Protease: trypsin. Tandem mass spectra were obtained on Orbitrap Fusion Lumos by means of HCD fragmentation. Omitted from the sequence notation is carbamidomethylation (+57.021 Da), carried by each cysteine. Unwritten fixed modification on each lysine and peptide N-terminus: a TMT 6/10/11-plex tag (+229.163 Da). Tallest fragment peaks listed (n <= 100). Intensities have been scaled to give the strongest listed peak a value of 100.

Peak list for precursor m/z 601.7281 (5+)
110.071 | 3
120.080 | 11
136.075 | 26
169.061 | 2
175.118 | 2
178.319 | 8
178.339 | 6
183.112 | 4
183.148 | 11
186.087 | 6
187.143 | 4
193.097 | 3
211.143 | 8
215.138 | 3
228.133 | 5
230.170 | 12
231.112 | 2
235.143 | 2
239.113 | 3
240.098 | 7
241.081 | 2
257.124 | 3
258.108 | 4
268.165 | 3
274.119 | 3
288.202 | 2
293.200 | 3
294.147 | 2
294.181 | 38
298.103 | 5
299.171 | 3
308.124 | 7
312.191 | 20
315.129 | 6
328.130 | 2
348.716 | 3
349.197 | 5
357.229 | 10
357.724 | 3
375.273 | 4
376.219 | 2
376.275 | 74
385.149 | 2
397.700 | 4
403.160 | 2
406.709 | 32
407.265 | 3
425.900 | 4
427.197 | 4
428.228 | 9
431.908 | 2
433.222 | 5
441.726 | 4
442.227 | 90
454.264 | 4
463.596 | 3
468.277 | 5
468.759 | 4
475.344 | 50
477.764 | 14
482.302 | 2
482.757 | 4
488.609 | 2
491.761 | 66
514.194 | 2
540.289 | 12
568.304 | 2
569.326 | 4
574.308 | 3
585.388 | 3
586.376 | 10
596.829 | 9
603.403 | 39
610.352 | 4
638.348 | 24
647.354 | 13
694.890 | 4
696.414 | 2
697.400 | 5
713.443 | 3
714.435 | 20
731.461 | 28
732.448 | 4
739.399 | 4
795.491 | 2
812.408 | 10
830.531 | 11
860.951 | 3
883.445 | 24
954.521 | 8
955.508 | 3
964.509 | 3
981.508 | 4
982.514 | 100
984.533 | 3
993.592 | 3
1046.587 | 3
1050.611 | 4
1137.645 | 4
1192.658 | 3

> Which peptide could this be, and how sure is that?
THTQDAVPLTLGQEFSGYVQQVK
How sure: 99%
Other contenders: none

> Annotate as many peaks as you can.
376.275	y1
475.344	y2
603.403	y3
731.461	y4
830.531	y5
993.592	y6
1050.611	y7
1137.645	y8
468.277	b2
569.326	b3
349.197	b4^2
812.408	b5
406.709	b5^2
883.445	b6
442.227	b6^2
982.514	b7
491.761	b7^2
540.289	b8^2
1192.658	b9
596.829	b9^2
647.354	b10^2
860.951	b14^2
585.388	y3-18
586.376	y3-17
714.435	y4-17
357.724	y4-17^2
954.521	y15-18^2
397.700	b5-18^2
433.222	b6-18^2
964.509	b7-18
482.757	b7-18^2
638.348	b10-18^2
694.890	b11-18^2
183.148	PL-28 internal
186.087	GQ internal
187.143	LT-28 internal
211.143	PL internal
215.138	LT internal
228.133	VQ internal
239.113	HT internal
240.098	QE-18 internal
257.124	QQ internal
258.108	QE internal
268.165	AVP internal
294.181	PLT-18 internal
299.171	LGQ internal
308.124	SGY internal
312.191	PLT internal
315.129	QDA internal
610.352	PLTLGQ internal
110.071	imm(H)
120.080	imm(F)
136.075	imm(Y)
230.170	cleaved tag